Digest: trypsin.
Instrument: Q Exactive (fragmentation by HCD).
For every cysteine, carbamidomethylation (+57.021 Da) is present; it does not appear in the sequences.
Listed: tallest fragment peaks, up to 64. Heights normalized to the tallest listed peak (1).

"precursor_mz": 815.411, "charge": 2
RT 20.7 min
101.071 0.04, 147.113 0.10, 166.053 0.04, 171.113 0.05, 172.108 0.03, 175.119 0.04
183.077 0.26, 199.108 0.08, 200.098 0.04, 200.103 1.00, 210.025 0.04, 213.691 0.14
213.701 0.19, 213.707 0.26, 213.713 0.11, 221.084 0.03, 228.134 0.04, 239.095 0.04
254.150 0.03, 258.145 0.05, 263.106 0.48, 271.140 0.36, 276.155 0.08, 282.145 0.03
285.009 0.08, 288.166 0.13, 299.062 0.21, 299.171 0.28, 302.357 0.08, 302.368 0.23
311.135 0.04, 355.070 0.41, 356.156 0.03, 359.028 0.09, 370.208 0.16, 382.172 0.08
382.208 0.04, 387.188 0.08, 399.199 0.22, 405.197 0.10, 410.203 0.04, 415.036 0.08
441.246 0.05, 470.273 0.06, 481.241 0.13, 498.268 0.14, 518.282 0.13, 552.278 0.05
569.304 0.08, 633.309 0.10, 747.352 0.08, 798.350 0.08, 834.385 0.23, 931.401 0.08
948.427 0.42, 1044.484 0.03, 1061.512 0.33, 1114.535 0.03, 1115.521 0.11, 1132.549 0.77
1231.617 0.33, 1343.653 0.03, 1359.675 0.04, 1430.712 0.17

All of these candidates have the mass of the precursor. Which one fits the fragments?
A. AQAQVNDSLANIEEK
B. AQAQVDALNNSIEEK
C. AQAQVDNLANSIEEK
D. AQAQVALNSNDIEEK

Candidate D. The number of matched b and y ions is 12 for A, 12 for B, 12 for C and 18 for D.

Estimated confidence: confident
Ion assignments: 101.071 immonium Q, 147.113 y(1), 171.113 int VA, 172.108 a(2), 183.077 b(2)-17, 200.103 b(2), 228.134 int QV, 258.145 y(2)-18, 271.140 b(3), 276.155 y(2), 299.171 int AQV, 370.208 int AQVA, 382.172 b(4)-17, 387.188 y(3)-18, 399.199 b(4), 405.197 y(3), 470.273 a(5), 481.241 b(5)-17, 498.268 b(5), 518.282 y(4), 552.278 b(6)-17, 569.304 b(6), 633.309 y(5), 747.352 y(6), 834.385 y(7), 931.401 y(8)-17, 948.427 y(8), 1044.484 y(9)-17, 1061.512 y(9), 1114.535 y(10)-18, 1115.521 y(10)-17, 1132.549 y(10), 1231.617 y(11), 1359.675 y(12), 1430.712 y(13)